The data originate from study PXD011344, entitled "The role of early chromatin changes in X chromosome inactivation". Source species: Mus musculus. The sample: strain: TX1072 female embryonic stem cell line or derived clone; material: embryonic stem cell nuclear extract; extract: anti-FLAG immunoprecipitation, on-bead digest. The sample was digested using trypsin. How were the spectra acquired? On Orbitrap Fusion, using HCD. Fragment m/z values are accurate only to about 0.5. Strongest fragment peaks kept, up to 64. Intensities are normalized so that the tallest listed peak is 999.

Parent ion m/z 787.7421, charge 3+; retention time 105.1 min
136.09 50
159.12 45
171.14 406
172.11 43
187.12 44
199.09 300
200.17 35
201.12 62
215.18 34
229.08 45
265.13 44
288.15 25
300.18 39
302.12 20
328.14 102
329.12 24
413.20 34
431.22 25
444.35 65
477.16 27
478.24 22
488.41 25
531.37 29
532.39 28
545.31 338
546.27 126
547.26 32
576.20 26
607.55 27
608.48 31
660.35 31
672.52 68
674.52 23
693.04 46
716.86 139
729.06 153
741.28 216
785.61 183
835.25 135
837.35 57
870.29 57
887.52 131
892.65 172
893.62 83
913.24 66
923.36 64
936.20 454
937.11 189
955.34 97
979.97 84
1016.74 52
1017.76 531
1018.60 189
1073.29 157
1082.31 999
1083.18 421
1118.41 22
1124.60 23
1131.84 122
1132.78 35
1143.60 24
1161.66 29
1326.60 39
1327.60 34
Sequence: VVEYSDVILEVLDARDPLGCR
ID confidence: very strong
Modified residues: none
Chemical formula: C103H169N27O34S
Calculated mass: 2360.2046 Da
Intensity explained: 62%
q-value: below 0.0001
Protein's organism: Mus musculus
Neutral mass: 2360.204 Da
Order taken from the database: E10-D13, A14-R15, P17-R21
Assignments:
136.09 → Y immonium
171.14 → a2
199.09 → b2
300.18 → a3
328.14 → b3
431.22 → y4-NH3
545.31 → y5
546.27 → y5 iso1
660.35 → y6
672.52 → y12++
729.06 → y13++ or b13-H2O++
785.61 → y14++
835.25 → y15++
887.52 → y8
892.65 → y16++
936.20 → y17++
1017.76 → y18++
1073.29 → y19-H2O++
1082.31 → y19++
1131.84 → y20++